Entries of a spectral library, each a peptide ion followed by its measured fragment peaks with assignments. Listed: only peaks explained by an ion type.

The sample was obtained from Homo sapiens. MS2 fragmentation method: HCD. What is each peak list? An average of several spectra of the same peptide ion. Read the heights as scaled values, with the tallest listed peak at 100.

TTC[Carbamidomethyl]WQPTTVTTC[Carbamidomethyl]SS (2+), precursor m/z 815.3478
133.043 (100) "immonium C(cam)"
159.092 (13) "immonium W"
175.071 (11) "y2-H2O"
175.108 (13) "a2"
185.092 (14) "b2-H2O"
193.082 (16) "y2"
203.103 (21) "b2"
282.145 (22) "int(PTT-H2O)"
300.155 (11) "int(PTT)"
335.102 (11) "y3-H2O"
345.123 (42) "b3-H2O"
353.113 (42) "y3"
363.134 (33) "b3"
364.142 (10) "b3 isotope"
399.224 (15) "int(PTTV)"
475.176 (30) "int(C[Carbamidomethyl]WQ)"
500.272 (12) "int(PTTVT)"
549.213 (12) "b4"
555.209 (12) "y5"
677.271 (19) "b5"
953.424 (22) "y9"
Probability: 0.99

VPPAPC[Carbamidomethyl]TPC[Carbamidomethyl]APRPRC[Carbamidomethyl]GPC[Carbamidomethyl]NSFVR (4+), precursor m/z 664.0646
120.080 (4) "immonium F"
133.042 (10) "immonium C(cam)"
141.102 (9) "int(PA-CO)"
169.096 (6) "int(PA)"
169.133 (19) "a2"
175.118 (18) "y1"
197.128 (14) "b2"
258.090 (6) "int(PC[Carbamidomethyl])"
266.149 (6) "int(PPA)"
573.262 (16) "b15+++"
622.331 (23) "y5"
639.297 (63) "y22++++"
639.548 (96) "y22++++ isotope"
639.798 (90) "y22++++ 2nd isotope"
644.303 (4) "y16+++"
677.984 (4) "b18+++"
678.320 (7) "b18+++ isotope"
731.330 (9) "y18+++"
763.680 (100) "y19+++"
782.357 (6) "y6"
787.359 (26) "y20+++"
819.710 (100) "y21+++"
852.054 (3) "y22+++"
879.407 (7) "y7"
957.438 (11) "y16-NH3++"
965.949 (8) "y16++"
1007.962 (5) "b18-NH3++"
1145.020 (5) "y19++"
1145.517 (9) "y19++ isotope"
Probability: 0.99

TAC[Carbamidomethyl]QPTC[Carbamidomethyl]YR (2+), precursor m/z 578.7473
101.071 (4) "immonium Q"
133.043 (39) "immonium C(cam)"
136.076 (3) "immonium Y"
145.097 (20) "a2"
173.092 (11) "b2"
175.119 (9) "y1"
289.097 (19) "int(C[Carbamidomethyl]Q)"
333.124 (7) "b3"
338.183 (3) "y2"
403.685 (3) "y6-H2O++"
498.214 (4) "y3"
599.262 (6) "y4"
678.299 (3) "y5-H2O"
679.287 (6) "y5-NH3"
696.315 (100) "y5"
807.347 (11) "y6-NH3"
824.373 (18) "y6"
984.403 (18) "y7"
Probability: 0.99

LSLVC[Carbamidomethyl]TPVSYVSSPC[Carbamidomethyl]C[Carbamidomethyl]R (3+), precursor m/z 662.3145
133.044 (5) "immonium C(cam)"
136.076 (72) "immonium Y"
173.129 (7) "a2"
175.119 (6) "y1"
183.112 (5) "b2-H2O"
201.123 (10) "b2"
223.108 (7) "int(SY-CO)"
251.102 (6) "int(SY)"
266.151 (6) "int(PVS-H2O)"
284.160 (4) "int(PVS)"
296.197 (14) "b3-H2O"
296.620 (18) "y4++"
340.136 (4) "y5++"
413.276 (5) "b4"
495.180 (5) "y3"
575.206 (7) "y4-NH3"
592.233 (46) "y4"
656.346 (6) "b6-H2O"
674.354 (10) "b6"
679.265 (27) "y5"
766.298 (100) "y6"
865.366 (20) "y7"
939.497 (12) "b9-H2O"
957.509 (4) "b9"
1028.427 (5) "y8"
1115.463 (9) "y9"
Probability: 0.99